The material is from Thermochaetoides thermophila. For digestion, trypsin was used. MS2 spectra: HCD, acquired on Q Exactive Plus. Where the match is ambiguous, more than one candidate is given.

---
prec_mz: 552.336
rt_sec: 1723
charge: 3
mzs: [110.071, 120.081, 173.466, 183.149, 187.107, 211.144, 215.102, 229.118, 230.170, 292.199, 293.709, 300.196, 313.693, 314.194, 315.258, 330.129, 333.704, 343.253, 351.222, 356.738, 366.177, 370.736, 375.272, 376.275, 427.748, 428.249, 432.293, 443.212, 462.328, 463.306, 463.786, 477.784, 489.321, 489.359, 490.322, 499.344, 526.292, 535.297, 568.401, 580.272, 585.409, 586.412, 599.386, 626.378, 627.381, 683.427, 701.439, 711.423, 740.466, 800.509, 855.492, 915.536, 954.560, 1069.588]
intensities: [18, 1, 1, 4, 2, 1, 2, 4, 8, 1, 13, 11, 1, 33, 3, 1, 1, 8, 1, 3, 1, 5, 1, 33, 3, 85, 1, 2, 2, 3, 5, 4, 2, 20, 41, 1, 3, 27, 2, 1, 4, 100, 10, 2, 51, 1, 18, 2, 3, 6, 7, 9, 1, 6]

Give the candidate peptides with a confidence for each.
[TMT6plex]-IFHIDVDPLK[TMT6plex] (99%)

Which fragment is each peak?
110.071 [imm. H]; 120.081 [imm. F]; 183.149 [PL-CO internal]; 187.107 [DV-CO internal]; 211.144 [PL internal]; 215.102 [DV internal]; 229.118 [ID internal]; 230.170 [cleaved tag]; 293.709 [y3^2]; 314.194 [b3^2]; 315.258 [a1]; 330.129 [DVD internal]; 343.253 [b1]; 351.222 [y4^2]; 366.177 [HID internal]; 370.736 [b4^2]; 376.275 [y1]; 428.249 [b5^2]; 443.212 [IDVD internal]; 462.328 [a2]; 477.784 [b6^2]; 489.359 [y2]; 490.322 [b2]; 526.292 [b7-H2O^2]; 535.297 [b7^2]; 568.401 [y3-H2O]; 586.412 [y3]; 599.386 [a3]; 627.381 [b3]; 683.427 [y4-H2O]; 701.439 [y4]; 740.466 [b4]; 800.509 [y5]; 855.492 [b5]; 915.536 [y6]; 954.560 [b6]; 1069.588 [b7]

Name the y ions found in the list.
y1, y2, y3, y4, y5 and y6.

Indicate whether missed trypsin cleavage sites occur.
No.

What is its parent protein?
Putative thiamin pyrophosphate binding protein (CTHT_0021400, G0S3I7, Chaetomium thermophilum), residues 415 to 424.

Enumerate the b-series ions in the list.
b1, b2, b3, b4, b5, b6 and b7.